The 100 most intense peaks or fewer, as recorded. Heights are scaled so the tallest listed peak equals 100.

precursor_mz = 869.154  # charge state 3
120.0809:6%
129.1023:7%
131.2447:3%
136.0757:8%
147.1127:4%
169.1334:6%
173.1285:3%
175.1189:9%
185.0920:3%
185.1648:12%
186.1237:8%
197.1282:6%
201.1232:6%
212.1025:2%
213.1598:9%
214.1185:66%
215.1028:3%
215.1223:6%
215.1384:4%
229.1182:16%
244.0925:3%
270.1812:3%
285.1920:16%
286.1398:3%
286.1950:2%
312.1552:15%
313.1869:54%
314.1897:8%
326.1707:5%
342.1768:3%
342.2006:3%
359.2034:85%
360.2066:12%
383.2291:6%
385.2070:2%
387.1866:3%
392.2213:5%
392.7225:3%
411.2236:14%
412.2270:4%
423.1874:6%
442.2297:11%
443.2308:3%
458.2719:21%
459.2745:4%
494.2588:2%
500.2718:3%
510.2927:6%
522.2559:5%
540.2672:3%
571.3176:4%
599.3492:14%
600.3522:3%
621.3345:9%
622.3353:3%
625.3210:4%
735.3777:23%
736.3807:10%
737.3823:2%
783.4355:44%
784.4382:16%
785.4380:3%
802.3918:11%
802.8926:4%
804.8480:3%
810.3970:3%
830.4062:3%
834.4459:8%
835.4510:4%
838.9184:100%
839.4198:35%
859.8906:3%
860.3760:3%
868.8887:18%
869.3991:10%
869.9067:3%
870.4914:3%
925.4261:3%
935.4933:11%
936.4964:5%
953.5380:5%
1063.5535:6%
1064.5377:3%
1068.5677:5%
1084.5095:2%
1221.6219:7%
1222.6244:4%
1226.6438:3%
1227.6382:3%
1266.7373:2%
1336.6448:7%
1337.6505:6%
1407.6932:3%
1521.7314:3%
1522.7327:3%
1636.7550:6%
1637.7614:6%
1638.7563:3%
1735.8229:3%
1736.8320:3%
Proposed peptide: VLGDTLLTKPVEISADGLPSPNQLK
ID confidence: strong, 90%
Mods: none | Molecular formula: C116H197N29O38 | Cleavages seen: 9 of 24 | Protein: 1-phosphatidylinositol 4,5-bisphosphate phosphodiesterase gamma-1 (PLCG1, P19174) | Residues: 432-456 | Precursor neutral mass: 2604.440 Da | Residues the ladder does not order: V1-L2, T5-E12, S14-A15, G17-L18, P19-L24
Peak identities:
783.4355,y7
784.4382,y7 iso1
185.1648,a2
213.1598,b2
129.1023,y1-18
392.2213,y7(2+)
1068.5677,y10
953.5380,y9
147.1127,y1
392.7225,y7(2+) iso1
270.1812,b3
785.4380,y7 iso2
1227.6382,y12 iso1
1226.6438,y12
385.2070,b4
1266.7373,b12

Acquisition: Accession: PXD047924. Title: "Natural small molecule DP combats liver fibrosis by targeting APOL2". Species sampled: Homo sapiens. Sample details: strain: LX-2; material: hepatic stellate cell lysate (in vitro labeling); comparison: 10 µM DP-PT probe versus 10 µM DP-PT probe plus 50 µM DP. Peptides were generated by digestion with trypsin. Peptides were fragmented with HCD and the spectra were recorded on Q Exactive.